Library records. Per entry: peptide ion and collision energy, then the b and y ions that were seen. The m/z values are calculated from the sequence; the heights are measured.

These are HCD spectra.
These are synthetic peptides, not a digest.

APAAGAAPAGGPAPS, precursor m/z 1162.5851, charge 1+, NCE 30
169.097 4 b2
203.103 17 y2
240.134 10 b3
311.171 8 b4
368.193 8 b5
371.193 8 y4
428.214 4 y5
439.230 26 b6
485.235 5 y6
510.267 34 b7
607.320 8 b8
653.325 100 y8
678.357 9 b9
724.362 24 y9
735.378 8 b10
792.400 14 b11
795.400 2 y10
852.421 3 y11
889.453 3 b12
923.458 2 y12
960.490 18 b13
1057.542 2 b14

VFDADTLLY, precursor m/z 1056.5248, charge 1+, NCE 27
247.144 9 b2
295.165 10 y2
362.171 20 b3
408.249 2 y3
433.208 14 b4
509.297 4 y4
548.235 42 b5
649.283 60 b6
762.367 100 b7
875.451 46 b8

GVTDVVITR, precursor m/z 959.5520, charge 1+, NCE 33
157.097 3 b2
175.119 31 y1
258.145 4 b3
276.167 8 y2
373.172 22 b4
389.251 7 y3
472.240 37 b5
488.319 6 y4
571.309 22 b6
587.388 100 y5
684.393 7 b7
702.414 5 y6
785.440 2 b8
803.462 2 y7

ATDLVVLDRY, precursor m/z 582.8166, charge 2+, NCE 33
173.092 11 b2
182.081 2 y1
288.119 52 b3
338.182 17 y2
401.203 22 b4
453.209 13 y3
500.271 8 b5
566.293 36 y4
599.340 1 b6
665.362 100 y5
764.430 58 y6
877.514 14 y7
992.541 22 y8

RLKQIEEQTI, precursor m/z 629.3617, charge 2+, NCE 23
233.150 42 y2
270.192 7 b2
361.208 12 y3
398.287 9 b3
513.291 85 b8^2+
526.346 12 b4
563.814 100 b9^2+
639.430 32 b5
768.473 29 b6
897.515 44 b7
1025.574 44 b8

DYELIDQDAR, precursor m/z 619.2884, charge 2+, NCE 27
175.119 5 y1
246.156 20 y2
279.098 61 b2
359.180 4 y6^2+
361.183 8 y3
408.140 100 b3
415.722 2 y7^2+
480.243 3 y8^2+
489.242 22 y4
521.224 36 b4
604.269 100 y5
634.308 5 b5
717.353 99 y6
830.437 66 y7
959.479 36 y8